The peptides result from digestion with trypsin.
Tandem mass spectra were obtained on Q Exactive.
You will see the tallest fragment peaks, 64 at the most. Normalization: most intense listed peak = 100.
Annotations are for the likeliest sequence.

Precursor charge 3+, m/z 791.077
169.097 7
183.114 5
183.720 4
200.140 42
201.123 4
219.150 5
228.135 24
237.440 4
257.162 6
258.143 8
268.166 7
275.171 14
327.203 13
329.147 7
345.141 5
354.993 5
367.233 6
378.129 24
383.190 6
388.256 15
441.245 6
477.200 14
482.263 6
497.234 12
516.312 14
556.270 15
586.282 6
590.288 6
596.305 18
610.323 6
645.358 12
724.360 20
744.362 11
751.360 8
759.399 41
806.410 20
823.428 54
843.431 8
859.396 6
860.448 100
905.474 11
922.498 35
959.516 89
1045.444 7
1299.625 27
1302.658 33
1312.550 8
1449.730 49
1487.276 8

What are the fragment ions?
y2 +QK (275.17); y3 +I (388.26); y4 +Q (516.31); y5 +E (645.36); y6 +N (759.40); y7 +T (860.45); y8 +V (959.52); y11 +DDI (1302.66); y12 +F (1449.73); b2 +NI (228.14); b3 +V (327.20); b4 +N (441.25); b5 +D (556.27); b7 +PA (724.36); b8 +V (823.43); b9 +V (922.50); b12 +FDD (1299.63); y2-H2O (257.16); y2-NH3 (258.14); y7-NH3 (843.43); b8-NH3 (806.41); b9-NH3 (905.47); a2 (200.14); int PA (169.10); int VT-H2O (183.11); int VT (201.12); int PAV (268.17); int VND (329.15); int TNE (345.14); int PAVV (367.23); int FDD (378.13); int DPAV (383.19); int VFDD (477.20)

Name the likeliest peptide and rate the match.
NIVNDPAVVFDDIVTNEQIQK - 0.99

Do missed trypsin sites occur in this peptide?
No missed cleavages.

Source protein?
Ribonucleoside-diphosphate reductase 1 subunit beta (nrdB, P37427, Salmonella typhimurium), residues 129 to 149 (shared; other genes: 4).

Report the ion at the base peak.
m/z 860.448 is identified as y7, representing the last 7 residues (TNEQIQK), charge 1+.

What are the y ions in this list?
y2, y3, y4, y5, y6, y7, y8, y11 and y12.